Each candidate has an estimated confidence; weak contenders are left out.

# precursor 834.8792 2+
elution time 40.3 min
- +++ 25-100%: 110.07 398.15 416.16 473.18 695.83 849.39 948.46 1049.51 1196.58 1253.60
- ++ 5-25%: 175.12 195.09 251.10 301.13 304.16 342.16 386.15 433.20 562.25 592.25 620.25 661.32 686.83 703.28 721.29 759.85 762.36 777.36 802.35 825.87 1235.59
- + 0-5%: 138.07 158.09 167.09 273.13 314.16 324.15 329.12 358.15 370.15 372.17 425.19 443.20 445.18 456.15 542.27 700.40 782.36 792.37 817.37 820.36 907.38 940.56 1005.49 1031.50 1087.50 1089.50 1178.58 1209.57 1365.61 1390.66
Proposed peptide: DYHGFTVSTVEEER, confident
Modified residues: none
Calculated mass: 1667.7427 Da
Error: +0.7 ppm
Matched intensity: 92%
Taxon: Homo sapiens
Neutral mass: 1667.744 Da
Stretches of unproven order: none
What each peak is: y11 (1253.60), y12 2+ (695.83), b3 (416.16), y9 (1049.51), imm(H) (110.07), y7 (849.39), y10 (1196.58), b3-H2O (398.15), b4 (473.18), y8 (948.46), y2 (304.16), int HG (195.09), b5 (620.25), precursor-H2O 2+ (825.87), y1 (175.12), a5 (592.25), int YH (301.13), y12-H2O 2+ (686.83), y6 (762.36), y3 (433.20), b6-H2O (703.28), b6 (721.29), b7-H2O (802.35), y13 2+ (777.36), int HGF (342.16), y4 (562.25), y5 (661.32), a2 (251.10), y11-H2O (1235.59), b7 (820.36), int YHG (358.15), b10-H2O (1089.50), y9-H2O (1031.50), a4 (445.18), y12 (1390.66), b12 (1365.61), int HGFT (443.20), int HG-CO (167.09), int YH-CO (273.13), y1-NH3 (158.09)

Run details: Sample origin: Homo sapiens. The technique used to fragment the peptides was HCD.